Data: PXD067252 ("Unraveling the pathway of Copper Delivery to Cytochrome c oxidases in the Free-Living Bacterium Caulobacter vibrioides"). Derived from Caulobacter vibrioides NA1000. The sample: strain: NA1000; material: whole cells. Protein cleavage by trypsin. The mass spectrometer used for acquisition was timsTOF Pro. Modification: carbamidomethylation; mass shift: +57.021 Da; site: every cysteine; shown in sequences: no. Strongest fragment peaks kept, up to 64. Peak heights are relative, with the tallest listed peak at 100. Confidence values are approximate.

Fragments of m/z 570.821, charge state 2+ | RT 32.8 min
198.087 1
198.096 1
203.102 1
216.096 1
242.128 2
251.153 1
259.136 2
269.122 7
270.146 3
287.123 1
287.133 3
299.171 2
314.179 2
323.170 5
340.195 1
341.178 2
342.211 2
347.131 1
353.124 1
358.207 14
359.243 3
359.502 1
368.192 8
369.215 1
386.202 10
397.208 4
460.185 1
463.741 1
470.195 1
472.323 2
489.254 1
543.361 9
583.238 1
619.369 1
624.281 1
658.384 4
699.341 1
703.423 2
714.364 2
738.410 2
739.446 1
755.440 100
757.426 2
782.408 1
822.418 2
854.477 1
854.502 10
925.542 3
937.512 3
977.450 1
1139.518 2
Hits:
- AGSAVPDAILAR (99%)
Formula: C49H85N15O16; Monoisotopic mass: 1139.6299 Da; Bond coverage: 7 of 11; Organism: Caulobacter vibrioides; Precursor neutral mass: 1139.627 Da
Peaks accounted for: 755.440 [y7], 358.207 [a5], 386.202 [b5], 854.502 [y8], 543.361 [y5], 368.192 [b5-H2O], 269.122 [b4-H2O], 397.208 [internal-PDAI], 658.384 [y6], 925.542 [y9], 287.133 [b4], 359.243 [y3], 738.410 [y7-NH3], 472.323 [y4], 342.211 [y3-NH3], 216.096 [b3], 198.087 [b3-H2O], 369.215 [y7-H2O++], 782.408 [b9]